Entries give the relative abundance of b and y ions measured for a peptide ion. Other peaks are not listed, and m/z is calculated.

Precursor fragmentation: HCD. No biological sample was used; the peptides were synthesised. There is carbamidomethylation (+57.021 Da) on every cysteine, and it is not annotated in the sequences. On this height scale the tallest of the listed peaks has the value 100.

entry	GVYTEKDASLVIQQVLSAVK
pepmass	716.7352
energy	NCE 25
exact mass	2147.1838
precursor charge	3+
Product m/z,int %,label
147.113,28,y1
157.097,3,b2
246.181,10,y2
317.218,13,y3
320.160,4,b3
372.734,3,y7²⁺
404.250,53,y4
421.208,2,b4
436.764,17,y8²⁺
476.225,3,b9²⁺
493.306,35,y9²⁺
517.334,36,y5
532.767,20,b10²⁺
542.840,5,y10²⁺
550.251,3,b5
582.301,41,b11²⁺
616.403,37,y6
638.843,11,b12²⁺
678.346,3,b6
702.872,6,b13²⁺
744.461,72,y7
766.901,22,b14²⁺
793.373,4,b7
816.436,25,b15²⁺
864.410,5,b8
864.499,3,y16²⁺
872.520,100,y8
872.978,7,b16²⁺
915.023,5,y17²⁺
916.494,3,b17²⁺
951.442,30,b9
952.012,3,b18²⁺
985.604,72,y9
996.554,11,y18²⁺
1001.546,4,b19²⁺
1064.526,74,b10
1084.672,14,y10
1163.594,83,b11
1276.678,22,b12
1404.737,5,b13
1631.864,1,b15

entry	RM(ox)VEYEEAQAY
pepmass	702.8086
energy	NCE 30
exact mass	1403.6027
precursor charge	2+
Product m/z,int %,label
182.081,62,y1
253.118,59,y2
348.163,2,b5²⁺
381.177,8,y3
403.212,9,b3
412.684,23,b6²⁺
477.205,70,b7²⁺
512.724,50,b8²⁺
532.255,29,b4
576.753,5,b9²⁺
612.272,24,b10²⁺
695.318,35,b5
824.361,64,b6
953.403,100,b7
1024.440,65,b8
1152.499,46,b9
1223.536,7,b10

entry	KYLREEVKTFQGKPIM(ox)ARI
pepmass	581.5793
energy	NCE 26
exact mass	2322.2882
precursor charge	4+
Product m/z,int %,label
358.710,75,y6²⁺
502.294,25,y13³⁺
523.803,25,b8²⁺
536.635,100,b13³⁺
639.355,50,y11²⁺
716.412,75,y6
732.405,75,y18³⁺
740.401,25,b12²⁺
804.449,25,b13²⁺

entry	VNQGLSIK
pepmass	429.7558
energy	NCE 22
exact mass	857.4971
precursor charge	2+
Product m/z,int %,label
147.113,15,y1
214.119,54,b2
260.197,5,y2
323.200,7,y6²⁺
342.177,13,b3
347.229,24,y3
380.222,30,y7²⁺
460.313,7,y4
512.283,3,b5
517.334,61,y5
645.393,100,y6
759.436,82,y7

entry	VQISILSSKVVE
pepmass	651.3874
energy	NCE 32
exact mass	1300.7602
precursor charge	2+
Product m/z,int %,label
148.060,10,y1
228.134,100,b2
247.129,12,y2
341.218,13,b3
428.250,5,b4
474.292,5,y4
478.792,2,b9²⁺
528.327,2,b10²⁺
541.334,5,b5
561.324,8,y5
648.356,17,y6
761.440,18,y7
874.524,7,y8
956.578,2,b9
961.556,23,y9
1055.646,12,b10
1074.641,22,y10

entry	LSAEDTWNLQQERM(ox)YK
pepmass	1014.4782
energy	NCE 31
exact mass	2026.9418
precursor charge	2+
Product m/z,int %,label
147.113,27,y1
201.123,56,b2
272.160,17,b3
310.176,43,y2
401.203,32,b4
457.212,27,y3
516.230,46,b5
556.282,5,y8²⁺
613.313,81,y4
617.278,40,b6
706.343,27,y10²⁺
742.355,56,y5
756.867,84,y11²⁺
803.357,22,b7
814.380,32,y12²⁺
859.894,5,b14²⁺
870.414,86,y6
878.902,27,y13²⁺
914.420,36,y14²⁺
941.425,5,b15²⁺
957.936,38,y15²⁺
998.472,100,y7
1030.484,33,b9
1111.556,62,y8
1158.543,6,b10
1225.599,98,y9
1286.601,5,b11
1411.679,51,y10
1512.726,19,y11
1571.745,10,b13
1627.753,22,y12
1718.780,8,b14
1827.833,3,y14

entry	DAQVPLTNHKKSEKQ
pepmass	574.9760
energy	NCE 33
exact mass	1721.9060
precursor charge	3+
Product m/z,int %,label
147.076,6,y1
187.071,14,b2
275.171,4,y2
315.130,31,b3
414.198,5,b4
491.246,2,y4
550.296,6,y9²⁺
606.838,4,y10²⁺
619.341,3,y5
655.365,100,y11²⁺
704.899,18,y12²⁺
747.436,2,y6
768.928,2,y13²⁺
884.495,1,y7
1099.585,2,y9

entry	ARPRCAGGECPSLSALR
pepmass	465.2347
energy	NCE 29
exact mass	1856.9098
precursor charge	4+
Product m/z,int %,label
175.119,10,y1
223.640,1,y4²⁺
228.146,2,b2
288.203,5,y2
359.240,11,y3
372.224,11,y7²⁺
372.499,1,b10³⁺
385.198,2,b7²⁺
413.709,7,b8²⁺
433.861,5,b12³⁺
446.272,82,y4
478.230,74,b9²⁺
558.245,100,b10²⁺
559.356,42,y5
596.298,7,y16³⁺
606.772,3,b11²⁺
646.388,17,y6
650.288,27,b12²⁺
706.830,2,b13²⁺
743.441,12,y7

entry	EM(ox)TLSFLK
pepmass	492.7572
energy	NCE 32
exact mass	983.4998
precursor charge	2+
Product m/z,int %,label
147.113,48,y1
260.197,46,y2
277.085,11,b2
378.133,3,b3
407.265,27,y3
494.297,100,y4
607.381,33,y5
708.429,52,y6
855.464,2,y7

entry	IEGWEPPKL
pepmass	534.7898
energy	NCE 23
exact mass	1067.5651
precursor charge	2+
Product m/z,int %,label
132.102,1,y1
243.134,66,b2
260.197,3,y2
300.155,8,b3
357.250,4,y3
413.727,1,y7²⁺
454.302,56,y4
469.243,3,b8²⁺
478.248,6,y8²⁺
486.235,7,b4
583.345,14,y5
615.277,18,b5
712.330,2,b6
769.424,6,y6
809.383,3,b7
826.446,100,y7
937.478,3,b8
955.488,26,y8

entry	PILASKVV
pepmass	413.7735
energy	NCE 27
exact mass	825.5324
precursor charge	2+
Product m/z,int %,label
118.086,10,y1
211.144,100,b2
217.155,16,y2
305.700,8,b6²⁺
308.705,1,y6²⁺
324.228,23,b3
345.250,7,y3
355.234,31,b7²⁺
365.247,2,y7²⁺
395.265,10,b4
432.282,14,y4
482.297,10,b5
503.319,26,y5
610.392,16,b6
616.403,85,y6
709.461,5,b7
729.487,14,y7

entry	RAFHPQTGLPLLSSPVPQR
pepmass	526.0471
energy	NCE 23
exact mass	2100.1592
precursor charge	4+
Product m/z,int %,label
200.619,3,y3²⁺
298.679,27,y5²⁺
342.195,10,y6²⁺
369.196,10,b6²⁺
385.711,3,y7²⁺
400.230,20,y3
406.896,2,b11³⁺
444.591,9,b12³⁺
448.230,1,b8²⁺
473.602,7,b13³⁺
499.299,4,y4
504.772,37,b9²⁺
512.273,6,b4
553.299,6,b10²⁺
596.352,78,y5
609.841,100,b11²⁺
666.383,24,b12²⁺
683.383,11,y6
709.899,6,b13²⁺
753.415,4,b14²⁺
770.416,20,y7
883.500,2,y8
1008.537,3,b9

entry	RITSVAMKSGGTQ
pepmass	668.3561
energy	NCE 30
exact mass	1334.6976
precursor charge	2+
Product m/z,int %,label
147.076,76,y1
248.124,27,y2
305.146,7,y3
362.167,9,y4
371.240,5,b3
449.199,33,y5
487.776,18,b9²⁺
516.287,19,b10²⁺
544.798,7,b11²⁺
557.341,36,b5
577.294,50,y6
595.322,29,b12²⁺
628.378,53,b6
708.334,12,y7
759.418,100,b7
779.372,18,y8
887.513,78,b8
974.545,20,b9
1031.567,10,b10
1066.520,8,y11
1088.588,14,b11